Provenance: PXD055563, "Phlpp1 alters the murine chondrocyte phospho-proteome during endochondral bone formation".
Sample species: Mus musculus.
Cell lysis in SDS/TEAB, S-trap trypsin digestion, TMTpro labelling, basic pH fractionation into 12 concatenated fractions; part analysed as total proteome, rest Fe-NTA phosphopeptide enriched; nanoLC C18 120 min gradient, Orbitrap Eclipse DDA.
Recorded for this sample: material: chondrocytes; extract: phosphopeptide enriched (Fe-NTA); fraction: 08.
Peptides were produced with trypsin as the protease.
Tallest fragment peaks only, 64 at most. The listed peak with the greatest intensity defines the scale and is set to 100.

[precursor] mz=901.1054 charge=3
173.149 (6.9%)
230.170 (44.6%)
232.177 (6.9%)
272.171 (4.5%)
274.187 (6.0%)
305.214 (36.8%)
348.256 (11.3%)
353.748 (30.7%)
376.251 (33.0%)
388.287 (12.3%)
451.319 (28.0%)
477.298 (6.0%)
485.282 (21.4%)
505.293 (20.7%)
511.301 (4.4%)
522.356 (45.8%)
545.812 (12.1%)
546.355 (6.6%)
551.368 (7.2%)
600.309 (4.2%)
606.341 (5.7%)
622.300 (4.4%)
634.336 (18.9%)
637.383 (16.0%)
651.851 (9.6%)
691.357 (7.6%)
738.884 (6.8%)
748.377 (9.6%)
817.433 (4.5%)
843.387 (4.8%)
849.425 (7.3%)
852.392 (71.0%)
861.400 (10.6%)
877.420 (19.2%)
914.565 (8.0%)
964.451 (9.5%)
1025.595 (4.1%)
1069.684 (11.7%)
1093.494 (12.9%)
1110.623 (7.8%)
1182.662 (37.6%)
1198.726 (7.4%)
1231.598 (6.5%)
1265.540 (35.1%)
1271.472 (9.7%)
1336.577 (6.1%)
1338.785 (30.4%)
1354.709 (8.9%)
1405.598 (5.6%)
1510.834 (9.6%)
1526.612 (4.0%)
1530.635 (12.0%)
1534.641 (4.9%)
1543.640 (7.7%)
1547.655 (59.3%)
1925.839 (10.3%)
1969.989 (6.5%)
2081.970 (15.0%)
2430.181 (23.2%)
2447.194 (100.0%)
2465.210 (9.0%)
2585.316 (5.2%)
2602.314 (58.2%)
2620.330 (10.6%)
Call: [TMTpro]-AEEGGESEGDAS[Phospho]EK[TMTpro]DAK[TMTpro]
Chance of being right: 99%
Competing matches: none found
Modifications: a TMTpro tag on the N-terminus, phosphorylation on S12, a TMTpro tag on K14 and a TMTpro tag on K17 | Chemical formula: C90[13C]21H181N22[15N]6O46P | Theoretical neutral mass: 2700.2949 Da | Precursor error: -0.2 ppm | Matched intensity: 39% | Bond coverage: 15 of 16 | Protein: 17S U2 SnRNP complex component HTATSF1 (Htatsf1, Q8BGC0) | Residues whose order the peaks leave open: G9-D10
Labelled peaks: {"522.356": "y2", "305.214": "cleaved tag", "1265.540": "b10", "376.251": "b1", "1338.785": "y7-H3PO4", "451.319": "y1", "505.293": "b2", "877.420": "b6", "634.336": "b3", "637.383": "y3", "2081.970": "b15-H3PO4", "1093.494": "b8", "1069.684": "y4", "348.256": "a1", "1510.834": "y9-H3PO4", "748.377": "b5", "964.451": "b7", "691.357": "b4", "1198.726": "y5", "849.425": "a6", "1969.989": "y14-H3PO4", "1336.577": "b11", "477.298": "a2", "606.341": "a3", "1405.598": "b12-H3PO4", "1534.641": "b13-H3PO4"}